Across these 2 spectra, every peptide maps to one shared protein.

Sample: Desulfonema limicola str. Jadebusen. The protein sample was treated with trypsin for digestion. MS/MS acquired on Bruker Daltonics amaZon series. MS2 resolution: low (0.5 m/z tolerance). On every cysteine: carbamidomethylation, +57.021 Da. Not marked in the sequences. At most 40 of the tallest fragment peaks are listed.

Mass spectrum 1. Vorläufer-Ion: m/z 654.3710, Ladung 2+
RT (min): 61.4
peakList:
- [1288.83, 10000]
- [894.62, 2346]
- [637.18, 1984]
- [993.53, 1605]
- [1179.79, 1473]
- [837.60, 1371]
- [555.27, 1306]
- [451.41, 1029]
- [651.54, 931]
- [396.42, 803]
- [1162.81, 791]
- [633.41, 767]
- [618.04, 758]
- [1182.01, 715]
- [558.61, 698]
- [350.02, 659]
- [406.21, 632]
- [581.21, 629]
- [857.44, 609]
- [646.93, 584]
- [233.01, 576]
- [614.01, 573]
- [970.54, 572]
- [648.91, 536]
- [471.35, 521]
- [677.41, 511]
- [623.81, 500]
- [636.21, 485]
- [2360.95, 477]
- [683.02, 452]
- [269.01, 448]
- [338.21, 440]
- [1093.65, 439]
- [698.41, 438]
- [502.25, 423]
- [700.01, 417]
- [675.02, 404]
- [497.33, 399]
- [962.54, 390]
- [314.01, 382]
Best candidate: KSVVGGETVLYR - 99%
Peak annotations: [(894.62, "y8"), (993.53, "y9"), (1179.79, "y11"), (837.60, "y7"), (451.41, "y3"), (651.54, "y5"), (396.42, "b4-H2O"), (1162.81, "y11-NH3"), (633.41, "y5-H2O"), (970.54, "b10"), (471.35, "b5"), (338.21, "y2"), (497.33, "y9++")]

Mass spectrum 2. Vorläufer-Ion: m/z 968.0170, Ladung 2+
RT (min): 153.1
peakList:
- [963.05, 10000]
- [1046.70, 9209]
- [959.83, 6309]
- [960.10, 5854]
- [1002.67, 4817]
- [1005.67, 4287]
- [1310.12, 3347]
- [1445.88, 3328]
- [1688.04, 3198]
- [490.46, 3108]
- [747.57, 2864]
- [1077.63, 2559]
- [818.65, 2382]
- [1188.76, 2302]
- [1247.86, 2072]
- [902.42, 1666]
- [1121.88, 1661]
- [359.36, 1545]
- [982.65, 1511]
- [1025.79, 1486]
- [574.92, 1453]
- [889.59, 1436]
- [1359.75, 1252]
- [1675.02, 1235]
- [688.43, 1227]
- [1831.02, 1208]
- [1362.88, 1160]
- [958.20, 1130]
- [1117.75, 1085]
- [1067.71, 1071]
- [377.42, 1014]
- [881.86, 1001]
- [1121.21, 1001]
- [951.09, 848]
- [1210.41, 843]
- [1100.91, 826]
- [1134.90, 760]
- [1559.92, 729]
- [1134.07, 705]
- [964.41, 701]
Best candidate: TAFAAIINSDIADAALETK - 99%
Peak annotations: [(1046.70, "y10"), (1445.88, "b15"), (1688.04, "b17"), (490.46, "y4"), (747.57, "y7"), (818.65, "y8"), (1188.76, "b12"), (1247.86, "y12"), (359.36, "y3-H2O"), (889.59, "b9"), (688.43, "b7"), (1117.75, "b11"), (377.42, "y3")]

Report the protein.
Acetyl-CoA decarbonylase/synthase complex, subunit gamma (cdhE, A0A975B8R6).

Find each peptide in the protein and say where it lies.
KSVVGGETVLYR (72-83), TAFAAIINSDIADAALETK (92-110).

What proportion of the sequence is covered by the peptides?
31 of 447 amino acid residues (7%).